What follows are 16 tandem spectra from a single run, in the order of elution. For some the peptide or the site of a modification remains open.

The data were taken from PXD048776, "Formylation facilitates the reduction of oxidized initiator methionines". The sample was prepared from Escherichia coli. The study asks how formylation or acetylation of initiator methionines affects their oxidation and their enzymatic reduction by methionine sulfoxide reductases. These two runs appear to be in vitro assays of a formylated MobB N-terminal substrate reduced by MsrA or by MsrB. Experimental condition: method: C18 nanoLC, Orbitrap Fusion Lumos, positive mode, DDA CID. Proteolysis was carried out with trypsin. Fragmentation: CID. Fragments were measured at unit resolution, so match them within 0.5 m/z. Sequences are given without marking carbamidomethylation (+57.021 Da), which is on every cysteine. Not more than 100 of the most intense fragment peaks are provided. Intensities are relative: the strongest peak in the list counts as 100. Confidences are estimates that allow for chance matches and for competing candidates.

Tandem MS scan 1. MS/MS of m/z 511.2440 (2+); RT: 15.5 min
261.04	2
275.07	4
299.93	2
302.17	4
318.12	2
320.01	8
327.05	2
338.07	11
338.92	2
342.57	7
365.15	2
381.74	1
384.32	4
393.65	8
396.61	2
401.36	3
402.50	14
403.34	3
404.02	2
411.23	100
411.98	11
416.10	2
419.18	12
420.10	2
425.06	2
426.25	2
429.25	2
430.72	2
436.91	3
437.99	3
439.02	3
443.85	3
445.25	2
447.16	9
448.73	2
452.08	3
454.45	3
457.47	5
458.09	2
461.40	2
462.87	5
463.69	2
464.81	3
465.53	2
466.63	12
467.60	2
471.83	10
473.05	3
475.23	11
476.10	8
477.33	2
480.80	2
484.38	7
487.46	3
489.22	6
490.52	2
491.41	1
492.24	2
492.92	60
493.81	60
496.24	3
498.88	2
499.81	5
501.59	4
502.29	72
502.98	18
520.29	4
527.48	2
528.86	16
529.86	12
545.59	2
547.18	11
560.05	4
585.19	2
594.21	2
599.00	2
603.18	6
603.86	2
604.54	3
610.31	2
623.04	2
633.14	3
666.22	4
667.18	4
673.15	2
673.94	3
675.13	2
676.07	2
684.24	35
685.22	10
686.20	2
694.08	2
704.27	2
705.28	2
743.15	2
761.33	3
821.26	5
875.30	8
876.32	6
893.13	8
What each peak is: y4 (419.18), y5 (547.18), y6 (684.24), y7 (821.26), y7(2+) (411.23), b3 (338.07), b4 (475.23), b5 (603.18), b7 (761.33), b8 (875.30), y6-H2O (666.22), y8-H2O(2+) (466.63), b3-H2O (320.01), b5-H2O (585.19), a4 (447.16), prec-H2O(2+) (502.29), prec-NH3(2+) (502.98), y4+i (420.10), y6+i (685.22)
Proposed peptide: AEHHQTGNK (very strong, 99%)
Molecular formula: C41H64N16O15
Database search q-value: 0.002

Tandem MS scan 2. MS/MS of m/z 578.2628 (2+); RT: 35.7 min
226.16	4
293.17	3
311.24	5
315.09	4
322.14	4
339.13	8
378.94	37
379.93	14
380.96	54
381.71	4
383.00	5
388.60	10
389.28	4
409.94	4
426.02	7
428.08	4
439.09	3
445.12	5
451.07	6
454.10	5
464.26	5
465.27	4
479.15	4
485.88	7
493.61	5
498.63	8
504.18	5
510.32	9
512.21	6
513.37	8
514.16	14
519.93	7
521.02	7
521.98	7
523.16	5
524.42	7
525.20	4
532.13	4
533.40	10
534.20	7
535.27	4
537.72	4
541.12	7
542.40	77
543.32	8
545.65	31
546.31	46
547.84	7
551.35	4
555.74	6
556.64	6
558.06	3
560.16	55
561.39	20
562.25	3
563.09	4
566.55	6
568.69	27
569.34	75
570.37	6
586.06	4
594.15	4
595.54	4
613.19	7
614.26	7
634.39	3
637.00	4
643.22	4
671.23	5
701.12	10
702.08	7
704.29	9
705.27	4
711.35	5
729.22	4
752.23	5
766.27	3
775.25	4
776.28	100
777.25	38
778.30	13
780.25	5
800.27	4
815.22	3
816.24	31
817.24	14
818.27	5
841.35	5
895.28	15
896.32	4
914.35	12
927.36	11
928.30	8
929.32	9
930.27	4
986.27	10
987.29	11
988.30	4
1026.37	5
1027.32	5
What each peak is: y3 (439.09), y4 (586.06), y5 (701.12), y6 (816.24), y7 (929.32), y8 (986.27), y9(2+) (542.40), b3 (226.16), b4 (339.13), b5 (454.10), y9-H2O(2+) (533.40), prec-H2O(2+) (568.69), y7+i (930.27)
Proposed peptide: APGLDDM[Oxidation]TYR isolated at M+1 (very strong, 99%)
Molecular formula: C48H75N13O18S
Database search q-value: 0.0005

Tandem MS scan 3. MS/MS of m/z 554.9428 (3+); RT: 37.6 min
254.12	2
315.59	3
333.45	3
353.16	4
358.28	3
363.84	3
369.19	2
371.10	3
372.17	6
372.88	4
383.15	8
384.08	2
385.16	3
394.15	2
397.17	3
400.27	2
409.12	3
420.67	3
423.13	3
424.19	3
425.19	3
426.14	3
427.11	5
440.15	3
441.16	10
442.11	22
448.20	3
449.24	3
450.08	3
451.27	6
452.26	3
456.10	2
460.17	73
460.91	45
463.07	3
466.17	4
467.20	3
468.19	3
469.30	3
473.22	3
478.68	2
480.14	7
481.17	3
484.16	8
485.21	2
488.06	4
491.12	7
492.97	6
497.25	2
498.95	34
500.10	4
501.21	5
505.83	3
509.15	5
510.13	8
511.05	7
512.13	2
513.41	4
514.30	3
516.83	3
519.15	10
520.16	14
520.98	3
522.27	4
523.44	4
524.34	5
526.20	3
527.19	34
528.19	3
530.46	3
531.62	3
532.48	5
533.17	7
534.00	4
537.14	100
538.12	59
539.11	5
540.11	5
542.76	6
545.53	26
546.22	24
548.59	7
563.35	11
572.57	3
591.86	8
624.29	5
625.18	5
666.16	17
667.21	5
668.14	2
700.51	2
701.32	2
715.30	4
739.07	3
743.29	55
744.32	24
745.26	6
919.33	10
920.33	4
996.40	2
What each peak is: y3 (423.13), y4 (480.14), y5 (537.14), y6 (666.16), y9 (919.33), y9(2+) (460.17), y10(2+) (510.13), b6 (743.29), b9 (996.40), b9(2+) (498.95), b10(2+) (563.35), y5-H2O (519.15), y5-NH3 (520.16), y5-NH3+i (520.98), y6+i (667.21), y9+i (920.33)
Proposed peptide: IRNEMVPGVEGGM[Oxidation]TR isolated at M+1 (very strong, 99%)
Molecular formula: C67H116N22O23S2
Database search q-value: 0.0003

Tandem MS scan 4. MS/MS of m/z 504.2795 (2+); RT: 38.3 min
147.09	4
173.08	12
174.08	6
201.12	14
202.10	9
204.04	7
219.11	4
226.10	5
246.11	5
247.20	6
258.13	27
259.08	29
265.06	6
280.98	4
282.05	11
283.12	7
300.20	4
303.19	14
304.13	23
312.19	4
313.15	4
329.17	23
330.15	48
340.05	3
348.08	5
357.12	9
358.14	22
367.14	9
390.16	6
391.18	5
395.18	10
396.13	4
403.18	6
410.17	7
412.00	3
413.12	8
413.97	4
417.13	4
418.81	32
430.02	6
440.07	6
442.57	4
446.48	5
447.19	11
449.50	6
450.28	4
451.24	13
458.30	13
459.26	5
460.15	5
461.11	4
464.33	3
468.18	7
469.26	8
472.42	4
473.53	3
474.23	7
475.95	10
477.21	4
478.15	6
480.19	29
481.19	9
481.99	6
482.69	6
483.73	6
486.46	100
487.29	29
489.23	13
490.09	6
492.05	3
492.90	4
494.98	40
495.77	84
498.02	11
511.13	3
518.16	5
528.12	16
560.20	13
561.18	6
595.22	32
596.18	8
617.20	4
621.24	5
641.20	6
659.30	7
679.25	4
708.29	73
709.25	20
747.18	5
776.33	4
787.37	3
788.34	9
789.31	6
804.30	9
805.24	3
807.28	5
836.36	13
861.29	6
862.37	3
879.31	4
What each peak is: y1 (147.09), y2 (204.04), y3 (367.14), y4 (480.19), y5 (595.22), y6 (708.29), y7 (836.36), y7(2+) (418.81), y8(2+) (475.95), b4 (413.12), b5 (528.12), b6 (641.20), b7 (804.30), b8 (861.29), b3-H2O (282.05), b4-H2O (395.18), b5-NH3 (511.13), b7-NH3 (787.37), prec-H2O(2+) (494.98), y4+i (481.19), y5+i (596.18), y6+i (709.25), b7+i (805.24), b8+i (862.37)
Proposed peptide: GNKLDLYGK (very strong, 99%)
Molecular formula: C45H74N12O14
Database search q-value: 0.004

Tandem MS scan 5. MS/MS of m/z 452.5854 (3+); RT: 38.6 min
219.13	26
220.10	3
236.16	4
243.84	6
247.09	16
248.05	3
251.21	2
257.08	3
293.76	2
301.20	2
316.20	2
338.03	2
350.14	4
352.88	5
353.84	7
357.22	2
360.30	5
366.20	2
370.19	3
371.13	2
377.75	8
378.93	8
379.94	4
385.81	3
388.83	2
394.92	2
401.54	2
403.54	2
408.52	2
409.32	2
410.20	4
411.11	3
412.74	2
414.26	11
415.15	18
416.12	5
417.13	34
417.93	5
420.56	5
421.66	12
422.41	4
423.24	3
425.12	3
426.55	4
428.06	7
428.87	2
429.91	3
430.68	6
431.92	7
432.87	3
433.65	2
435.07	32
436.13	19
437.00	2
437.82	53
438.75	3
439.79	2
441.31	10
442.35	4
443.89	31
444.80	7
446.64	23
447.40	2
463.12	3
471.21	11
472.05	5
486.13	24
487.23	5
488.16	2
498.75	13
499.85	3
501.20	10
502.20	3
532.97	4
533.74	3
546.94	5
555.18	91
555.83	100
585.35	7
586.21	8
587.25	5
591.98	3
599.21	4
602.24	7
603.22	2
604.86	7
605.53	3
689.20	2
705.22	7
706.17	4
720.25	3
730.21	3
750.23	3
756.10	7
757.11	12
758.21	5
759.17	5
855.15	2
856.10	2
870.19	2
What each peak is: y4 (471.21), y5 (586.21), y9(2+) (498.75), y10(2+) (555.18), b2 (247.09), b5 (602.24), a2 (219.13), prec-H2O(3+) (446.64), b5+i (603.22)
Proposed peptide: FVLNQPAN[Deamidated]ARPK (strong, 95%)
Molecular formula: C61H98N18O17
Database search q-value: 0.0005

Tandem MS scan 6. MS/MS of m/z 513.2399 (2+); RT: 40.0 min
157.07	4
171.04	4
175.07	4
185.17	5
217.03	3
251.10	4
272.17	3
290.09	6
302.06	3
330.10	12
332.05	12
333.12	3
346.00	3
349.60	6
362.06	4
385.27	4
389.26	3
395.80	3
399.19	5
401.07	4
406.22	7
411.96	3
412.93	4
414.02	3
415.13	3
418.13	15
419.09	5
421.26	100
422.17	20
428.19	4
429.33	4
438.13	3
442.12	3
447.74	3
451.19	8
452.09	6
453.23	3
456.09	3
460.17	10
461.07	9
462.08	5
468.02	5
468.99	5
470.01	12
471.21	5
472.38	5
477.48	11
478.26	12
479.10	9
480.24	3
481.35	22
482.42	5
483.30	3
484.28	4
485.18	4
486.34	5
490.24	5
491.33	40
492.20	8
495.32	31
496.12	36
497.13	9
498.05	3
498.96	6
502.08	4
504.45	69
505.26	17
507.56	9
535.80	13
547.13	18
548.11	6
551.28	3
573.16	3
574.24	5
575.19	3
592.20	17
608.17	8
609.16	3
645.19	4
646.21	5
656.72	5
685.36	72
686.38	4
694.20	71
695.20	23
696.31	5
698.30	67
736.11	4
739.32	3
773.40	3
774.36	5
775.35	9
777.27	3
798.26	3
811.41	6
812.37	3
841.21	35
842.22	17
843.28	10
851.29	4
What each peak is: y1 (175.07), y2 (290.09), y3 (418.13), y4 (547.13), y5 (694.20), y6 (841.21), y6(2+) (421.26), b3 (332.05), b5 (608.17), b7 (851.29), y3-NH3 (401.07), a4 (451.19), prec-H2O(2+) (504.45), y3+i (419.09), y4+i (548.11), b5+i (609.16), y5+i (695.20), y6+i (842.22)
Proposed peptide: ALM[Oxidation]FEQDR (very strong, 99%)
Molecular formula: C43H68N12O15S
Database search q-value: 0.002

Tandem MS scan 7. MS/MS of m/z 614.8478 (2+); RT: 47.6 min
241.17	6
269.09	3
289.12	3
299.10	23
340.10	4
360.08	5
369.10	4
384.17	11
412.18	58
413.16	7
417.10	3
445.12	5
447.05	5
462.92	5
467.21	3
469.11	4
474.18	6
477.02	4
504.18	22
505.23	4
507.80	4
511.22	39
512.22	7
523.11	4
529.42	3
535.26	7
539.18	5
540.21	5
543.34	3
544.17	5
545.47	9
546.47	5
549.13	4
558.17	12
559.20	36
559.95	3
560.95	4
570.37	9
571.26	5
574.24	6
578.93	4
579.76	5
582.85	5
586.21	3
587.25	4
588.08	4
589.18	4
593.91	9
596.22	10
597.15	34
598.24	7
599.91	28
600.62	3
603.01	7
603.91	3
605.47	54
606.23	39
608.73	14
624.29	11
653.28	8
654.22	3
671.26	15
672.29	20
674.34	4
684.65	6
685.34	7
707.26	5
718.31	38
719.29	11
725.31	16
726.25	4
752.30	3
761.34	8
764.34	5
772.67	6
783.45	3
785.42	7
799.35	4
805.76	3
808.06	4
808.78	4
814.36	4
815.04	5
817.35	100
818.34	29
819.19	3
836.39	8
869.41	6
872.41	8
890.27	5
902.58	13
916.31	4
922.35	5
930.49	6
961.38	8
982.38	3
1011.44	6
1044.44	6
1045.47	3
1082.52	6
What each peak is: y3 (289.12), y4 (360.08), y6 (504.18), y8 (718.31), y9 (817.35), y10 (930.49), y12 (1044.44), y13(2+) (558.17), b4 (299.10), b5 (412.18), b6 (511.22), b7 (624.29), b8 (725.31), b10 (869.41), b12 (1011.44), b13 (1082.52), y7-H2O (587.25), y9-H2O (799.35), b8-H2O (707.26), b9-H2O (764.34), b11-H2O (922.35), a5 (384.17), b5+i (413.16), y6+i (505.23), b6+i (512.22), y8+i (719.29), b8+i (726.25), y9+i (818.34), y12+i (1045.47)
Proposed peptide: [Delta:H(2)C(2)]-SAGGIVLTGSAAAK (strong, 90%)
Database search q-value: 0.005

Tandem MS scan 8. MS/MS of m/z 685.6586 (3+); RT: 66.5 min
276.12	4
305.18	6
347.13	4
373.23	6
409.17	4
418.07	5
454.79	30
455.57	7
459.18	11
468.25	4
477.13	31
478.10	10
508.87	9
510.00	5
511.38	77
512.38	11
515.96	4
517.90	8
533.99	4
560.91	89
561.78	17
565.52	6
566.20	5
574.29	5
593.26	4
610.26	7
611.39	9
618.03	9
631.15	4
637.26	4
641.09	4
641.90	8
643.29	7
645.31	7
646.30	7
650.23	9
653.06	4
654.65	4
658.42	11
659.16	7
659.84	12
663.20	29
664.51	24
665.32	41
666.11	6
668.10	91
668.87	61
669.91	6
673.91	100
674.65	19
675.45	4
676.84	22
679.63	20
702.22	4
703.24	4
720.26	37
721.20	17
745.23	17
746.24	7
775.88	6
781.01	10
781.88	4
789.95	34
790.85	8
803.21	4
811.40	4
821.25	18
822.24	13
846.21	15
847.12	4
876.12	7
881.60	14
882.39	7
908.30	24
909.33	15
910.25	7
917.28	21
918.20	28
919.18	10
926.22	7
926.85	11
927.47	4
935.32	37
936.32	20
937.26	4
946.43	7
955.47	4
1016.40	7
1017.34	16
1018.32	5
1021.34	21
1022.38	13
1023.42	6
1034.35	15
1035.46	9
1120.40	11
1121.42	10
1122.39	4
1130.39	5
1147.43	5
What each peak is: y3 (305.18), y5 (477.13), y6 (663.20), y7 (720.26), y8 (821.25), y9 (935.32), y10 (1034.35), y11 (1147.43), y11(2+) (574.29), b2 (276.12), b3 (347.13), b4 (418.07), b8 (745.23), b9 (908.30), b9(2+) (454.79), b10 (1021.34), b10(2+) (511.38), b11 (1120.40), b11(2+) (560.91), b12(2+) (618.03), b13(2+) (668.10), b15(2+) (789.95), b18(2+) (926.85), y7-H2O (702.22), y10-H2O (1016.40), y10-NH3 (1017.34), b15-H2O(2+) (781.01), y9-H2O or b18-H2O(2+) (917.28), prec-H2O(3+) (679.63), y5+i (478.10), y7+i (721.20), b9+i (909.33), y9+i (936.32), y10-NH3+i (1018.32), b10+i (1022.38), y10+i (1035.46), b11+i (1121.42)
Proposed peptide: M[Oxidation]QAAGAQAYLVNTGWN[Deamidated]GTGK (strong, 95%)
Molecular formula: C88H135N25O30S
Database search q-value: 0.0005

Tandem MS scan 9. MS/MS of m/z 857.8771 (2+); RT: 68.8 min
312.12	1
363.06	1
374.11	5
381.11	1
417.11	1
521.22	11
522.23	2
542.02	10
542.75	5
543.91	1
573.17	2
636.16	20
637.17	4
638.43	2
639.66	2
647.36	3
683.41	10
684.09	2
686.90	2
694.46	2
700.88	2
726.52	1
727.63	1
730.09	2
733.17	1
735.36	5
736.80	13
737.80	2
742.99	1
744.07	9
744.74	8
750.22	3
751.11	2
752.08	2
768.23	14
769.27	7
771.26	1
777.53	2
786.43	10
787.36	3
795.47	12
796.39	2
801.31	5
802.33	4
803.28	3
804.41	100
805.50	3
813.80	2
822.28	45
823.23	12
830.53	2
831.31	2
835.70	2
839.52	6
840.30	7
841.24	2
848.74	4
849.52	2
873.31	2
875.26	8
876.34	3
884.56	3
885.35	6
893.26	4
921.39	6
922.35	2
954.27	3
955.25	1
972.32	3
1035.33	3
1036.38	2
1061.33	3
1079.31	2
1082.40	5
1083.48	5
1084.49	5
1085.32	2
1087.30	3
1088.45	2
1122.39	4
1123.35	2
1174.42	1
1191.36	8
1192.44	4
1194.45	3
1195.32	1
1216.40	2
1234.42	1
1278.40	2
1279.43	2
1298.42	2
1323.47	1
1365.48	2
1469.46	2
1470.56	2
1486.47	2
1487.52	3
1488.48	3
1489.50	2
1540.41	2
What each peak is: none
Proposed peptide: none found

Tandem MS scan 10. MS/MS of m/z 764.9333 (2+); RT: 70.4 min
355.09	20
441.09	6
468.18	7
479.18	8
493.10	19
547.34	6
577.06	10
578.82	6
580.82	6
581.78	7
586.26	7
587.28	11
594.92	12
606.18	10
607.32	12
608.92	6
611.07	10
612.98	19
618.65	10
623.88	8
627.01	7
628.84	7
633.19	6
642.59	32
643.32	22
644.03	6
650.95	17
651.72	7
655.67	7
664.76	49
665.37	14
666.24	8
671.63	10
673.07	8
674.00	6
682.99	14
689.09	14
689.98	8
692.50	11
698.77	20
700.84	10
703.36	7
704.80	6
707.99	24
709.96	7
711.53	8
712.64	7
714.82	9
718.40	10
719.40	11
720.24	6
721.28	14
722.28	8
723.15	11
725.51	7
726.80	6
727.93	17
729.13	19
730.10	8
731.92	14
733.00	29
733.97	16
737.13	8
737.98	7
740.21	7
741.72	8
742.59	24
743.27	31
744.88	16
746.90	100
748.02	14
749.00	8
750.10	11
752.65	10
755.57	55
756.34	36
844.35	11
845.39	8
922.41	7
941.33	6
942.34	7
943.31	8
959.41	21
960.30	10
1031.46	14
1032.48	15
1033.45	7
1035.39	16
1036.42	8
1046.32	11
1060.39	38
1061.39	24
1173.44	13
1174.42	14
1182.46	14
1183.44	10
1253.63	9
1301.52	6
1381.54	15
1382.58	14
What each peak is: y4 (493.10), y5 (606.18), y6 (743.27), y7 (844.35), y8 (959.41), y9 (1060.39), y10 (1173.44), y10(2+) (587.28), y11 (1301.52), y12(2+) (707.99), b3 (355.09), b4 (468.18), b8 (922.41), b9 (1035.39), b10 (1182.46), b11 (1253.63), b12 (1381.54), y8-H2O (941.33), y8-NH3 (942.34), prec-H2O(2+) (755.57), y8+i (960.30), b9+i (1036.42), y9+i (1061.39), b10+i (1183.44), b12+i (1382.58)
Proposed peptide: ILQITDTHLFAQK isolated at M+1 (very strong, 99%)
Molecular formula: C70H114N18O20
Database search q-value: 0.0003

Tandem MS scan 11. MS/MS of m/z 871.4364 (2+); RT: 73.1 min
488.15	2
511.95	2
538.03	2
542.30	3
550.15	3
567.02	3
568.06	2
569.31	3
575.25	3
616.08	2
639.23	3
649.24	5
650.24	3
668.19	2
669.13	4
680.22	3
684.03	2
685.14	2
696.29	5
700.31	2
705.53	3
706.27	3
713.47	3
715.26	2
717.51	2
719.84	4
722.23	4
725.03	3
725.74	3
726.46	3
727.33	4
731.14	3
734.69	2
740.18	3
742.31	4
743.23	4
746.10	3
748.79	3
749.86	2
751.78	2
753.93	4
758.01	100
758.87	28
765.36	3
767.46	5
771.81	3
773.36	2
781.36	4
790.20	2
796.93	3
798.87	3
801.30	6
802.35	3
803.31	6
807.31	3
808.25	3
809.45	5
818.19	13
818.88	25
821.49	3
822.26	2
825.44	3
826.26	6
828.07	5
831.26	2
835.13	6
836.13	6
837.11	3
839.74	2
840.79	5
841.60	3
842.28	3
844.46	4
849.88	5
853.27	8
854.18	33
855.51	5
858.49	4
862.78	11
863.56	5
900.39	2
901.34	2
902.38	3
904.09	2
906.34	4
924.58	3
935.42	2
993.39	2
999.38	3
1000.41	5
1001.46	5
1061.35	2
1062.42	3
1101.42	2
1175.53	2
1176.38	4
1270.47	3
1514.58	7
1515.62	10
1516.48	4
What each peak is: y7 (801.30), y8 (900.39), y9 (999.38), y14(2+) (758.01), b7 (743.23), b11 (1175.53), b7-NH3 (726.46), b8-NH3 (825.44), b9-NH3 (924.58), y7+i (802.35)
Proposed peptide: VQPFGN[Deamidated]VVVYADM[Oxidation]TGK (very weak, 30%); alternatively another sequence or form (moderate, 70%)

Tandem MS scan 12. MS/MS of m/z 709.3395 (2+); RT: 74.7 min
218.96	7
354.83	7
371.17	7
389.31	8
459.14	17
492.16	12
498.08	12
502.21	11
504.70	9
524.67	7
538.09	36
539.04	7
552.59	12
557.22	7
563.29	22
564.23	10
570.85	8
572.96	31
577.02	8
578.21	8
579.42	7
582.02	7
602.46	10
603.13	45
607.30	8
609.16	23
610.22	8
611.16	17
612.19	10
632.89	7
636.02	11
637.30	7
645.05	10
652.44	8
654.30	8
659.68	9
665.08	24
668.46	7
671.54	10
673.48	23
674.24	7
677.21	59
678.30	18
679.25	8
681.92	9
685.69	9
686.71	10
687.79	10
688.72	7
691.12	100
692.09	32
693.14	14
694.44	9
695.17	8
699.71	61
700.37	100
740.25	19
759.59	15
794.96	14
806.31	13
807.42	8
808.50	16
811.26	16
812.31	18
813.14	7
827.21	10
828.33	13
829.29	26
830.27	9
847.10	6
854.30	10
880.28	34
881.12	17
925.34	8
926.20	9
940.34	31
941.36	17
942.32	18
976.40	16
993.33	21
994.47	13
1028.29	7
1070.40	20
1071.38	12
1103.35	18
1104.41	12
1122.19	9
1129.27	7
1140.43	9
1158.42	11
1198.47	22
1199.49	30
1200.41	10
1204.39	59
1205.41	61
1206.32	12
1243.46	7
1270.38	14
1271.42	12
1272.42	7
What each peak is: y3 (389.31), y4 (502.21), y6 (812.31), y8 (1070.40), y9 (1198.47), y10(2+) (673.48), b2 (218.96), b8 (1028.29), b10 (1270.38), y3-H2O (371.17), b4-NH3 (459.14), b9-NH3 (1140.43), prec-H2O(2+) (699.71), y6+i (813.14), y8+i (1071.38), b10+i (1271.42)
Proposed peptide: AM[Oxidation]QEEFYLELK isolated at M+1 (very strong, 99%)
Molecular formula: C64H97N13O21S
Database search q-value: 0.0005

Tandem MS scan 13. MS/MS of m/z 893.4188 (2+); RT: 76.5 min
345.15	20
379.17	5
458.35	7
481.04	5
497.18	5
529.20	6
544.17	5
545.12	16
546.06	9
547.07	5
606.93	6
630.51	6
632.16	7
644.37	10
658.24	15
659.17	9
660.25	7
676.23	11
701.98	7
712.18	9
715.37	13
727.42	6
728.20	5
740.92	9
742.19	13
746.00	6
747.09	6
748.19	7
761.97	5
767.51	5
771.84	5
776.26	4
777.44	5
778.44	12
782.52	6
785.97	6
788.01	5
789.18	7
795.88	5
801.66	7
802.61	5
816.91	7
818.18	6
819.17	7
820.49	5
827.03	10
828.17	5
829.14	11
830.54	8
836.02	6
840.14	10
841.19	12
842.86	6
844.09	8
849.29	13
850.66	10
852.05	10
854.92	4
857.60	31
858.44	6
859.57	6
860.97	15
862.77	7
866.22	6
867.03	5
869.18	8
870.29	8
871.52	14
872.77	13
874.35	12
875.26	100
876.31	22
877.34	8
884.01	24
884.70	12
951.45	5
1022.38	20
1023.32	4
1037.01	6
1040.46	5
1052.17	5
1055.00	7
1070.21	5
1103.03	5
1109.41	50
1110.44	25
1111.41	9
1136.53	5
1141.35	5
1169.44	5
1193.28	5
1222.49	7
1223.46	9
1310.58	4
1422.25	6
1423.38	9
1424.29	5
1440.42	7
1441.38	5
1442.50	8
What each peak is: y3 (345.15), y4 (458.35), y5 (529.20), y6 (644.37), y7 (715.37), y8 (875.26), y9 (1022.38), y10 (1109.41), y11 (1222.49), y13(2+) (742.19), b6 (676.23), b10 (1141.35), b13 (1440.42), b5-H2O (545.12), b6-H2O (658.24), b12-NH3 (1310.58), b13-NH3 (1423.38), prec-H2O(2+) (884.01), y8+i (876.31), y9+i (1023.32), y10+i (1110.44), b13-NH3+i (1424.29), b13+i (1441.38)
Proposed peptide: ETANM[Oxidation]ISFCADAIGIR isolated at M+1 (very strong, 99%)
Molecular formula: C74H121N21O26S2
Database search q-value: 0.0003

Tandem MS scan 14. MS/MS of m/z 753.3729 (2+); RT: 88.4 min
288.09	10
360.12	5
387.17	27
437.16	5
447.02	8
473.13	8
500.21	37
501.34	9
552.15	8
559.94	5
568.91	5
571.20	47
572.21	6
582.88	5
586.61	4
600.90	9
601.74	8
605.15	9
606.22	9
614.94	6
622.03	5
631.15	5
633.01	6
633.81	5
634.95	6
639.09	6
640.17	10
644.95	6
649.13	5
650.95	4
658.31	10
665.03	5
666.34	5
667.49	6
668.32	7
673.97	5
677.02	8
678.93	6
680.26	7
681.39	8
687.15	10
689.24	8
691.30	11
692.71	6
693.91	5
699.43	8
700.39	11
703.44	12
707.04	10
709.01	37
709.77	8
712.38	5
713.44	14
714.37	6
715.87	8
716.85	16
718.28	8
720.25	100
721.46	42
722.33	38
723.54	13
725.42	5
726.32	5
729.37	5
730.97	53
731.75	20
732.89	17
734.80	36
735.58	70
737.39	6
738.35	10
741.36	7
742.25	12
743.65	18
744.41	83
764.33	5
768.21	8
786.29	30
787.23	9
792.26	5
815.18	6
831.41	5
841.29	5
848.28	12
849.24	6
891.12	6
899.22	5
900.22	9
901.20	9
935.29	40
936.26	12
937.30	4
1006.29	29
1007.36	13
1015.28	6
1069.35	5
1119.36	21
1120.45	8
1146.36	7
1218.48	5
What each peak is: y3 (437.16), y4 (552.15), y6 (720.25), y7 (848.28), y8 (935.29), y9 (1006.29), y10 (1119.36), y11 (1218.48), b2 (288.09), b3 (387.17), b4 (500.21), b5 (571.20), b6 (658.31), b7 (786.29), b10 (1069.35), y5-H2O (605.15), b6-H2O (640.17), b7-H2O (768.21), prec-H2O(2+) (744.41), b4+i (501.34), b5+i (572.21), b7+i (787.23), y7+i (849.24), y8+i (936.26), y9+i (1007.36), y10+i (1120.45)
Proposed peptide: [Delta:H(2)C(2)]-FNVLASQPADFDR (strong, 85%); alternatively another sequence or form (very weak, 15%)
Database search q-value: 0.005

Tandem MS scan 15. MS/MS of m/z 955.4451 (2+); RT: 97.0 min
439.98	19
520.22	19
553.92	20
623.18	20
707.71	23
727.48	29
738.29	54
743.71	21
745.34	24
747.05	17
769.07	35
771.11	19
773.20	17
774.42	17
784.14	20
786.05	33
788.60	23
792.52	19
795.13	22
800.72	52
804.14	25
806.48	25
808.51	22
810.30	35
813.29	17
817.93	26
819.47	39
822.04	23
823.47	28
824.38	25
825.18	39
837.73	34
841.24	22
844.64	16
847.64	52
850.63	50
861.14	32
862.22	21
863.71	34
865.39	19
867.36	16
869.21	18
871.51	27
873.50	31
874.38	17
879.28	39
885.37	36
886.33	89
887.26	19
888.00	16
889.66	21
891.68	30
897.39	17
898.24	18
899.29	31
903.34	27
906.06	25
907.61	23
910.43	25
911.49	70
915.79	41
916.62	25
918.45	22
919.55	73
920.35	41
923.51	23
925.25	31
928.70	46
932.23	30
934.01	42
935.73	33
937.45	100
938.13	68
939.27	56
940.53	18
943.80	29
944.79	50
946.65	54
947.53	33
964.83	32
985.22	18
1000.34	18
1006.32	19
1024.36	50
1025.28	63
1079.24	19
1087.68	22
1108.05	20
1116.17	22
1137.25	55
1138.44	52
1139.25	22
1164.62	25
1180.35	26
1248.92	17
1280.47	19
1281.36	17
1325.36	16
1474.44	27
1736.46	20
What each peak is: y5 (623.18), y6 (738.29), y8 (910.43), y9 (1024.36), y10 (1137.25), b3 (439.98), b5 (773.20), b6 (886.33), b7 (1000.34), b6-NH3 (869.21), a5 (745.34), prec-H2O(2+) (946.65), b6+i (887.26)
Proposed peptide: FYQ[Deamidated]FWINTADADVYR (very weak, 25%); alternatively FYQFWIN[Deamidated]TADADVYR (very weak, 5%); alternatively another sequence or form (moderate, 70%)

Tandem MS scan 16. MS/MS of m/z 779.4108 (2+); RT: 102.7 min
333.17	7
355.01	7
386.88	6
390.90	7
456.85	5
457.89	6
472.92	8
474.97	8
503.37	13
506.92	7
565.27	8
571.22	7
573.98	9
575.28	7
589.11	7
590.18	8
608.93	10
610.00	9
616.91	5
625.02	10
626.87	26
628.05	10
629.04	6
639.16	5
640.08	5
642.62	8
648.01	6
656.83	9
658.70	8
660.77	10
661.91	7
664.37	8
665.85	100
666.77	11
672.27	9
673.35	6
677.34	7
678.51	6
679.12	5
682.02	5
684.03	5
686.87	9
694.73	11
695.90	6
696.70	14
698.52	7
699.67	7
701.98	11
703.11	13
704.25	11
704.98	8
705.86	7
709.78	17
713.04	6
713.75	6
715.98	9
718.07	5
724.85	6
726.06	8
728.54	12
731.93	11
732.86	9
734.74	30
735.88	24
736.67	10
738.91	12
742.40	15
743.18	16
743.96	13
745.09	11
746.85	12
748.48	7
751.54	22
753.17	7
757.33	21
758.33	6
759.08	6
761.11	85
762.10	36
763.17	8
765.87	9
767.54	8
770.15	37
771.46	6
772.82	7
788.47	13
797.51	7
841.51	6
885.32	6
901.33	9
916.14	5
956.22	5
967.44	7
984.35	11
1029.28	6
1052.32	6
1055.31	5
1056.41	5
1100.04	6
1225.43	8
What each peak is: y3 (333.17), y5 (503.37), y9 (901.33), b9 (885.32), b10 (984.35), b10-NH3 (967.44), prec-H2O(2+) (770.15)
Proposed peptide: GLTDAAQQ[Deamidated]VVAAVEGK (weak, 40%); alternatively GLTDAAQ[Deamidated]QVVAAVEGK (very weak, 5%); alternatively another sequence or form (weak, 55%)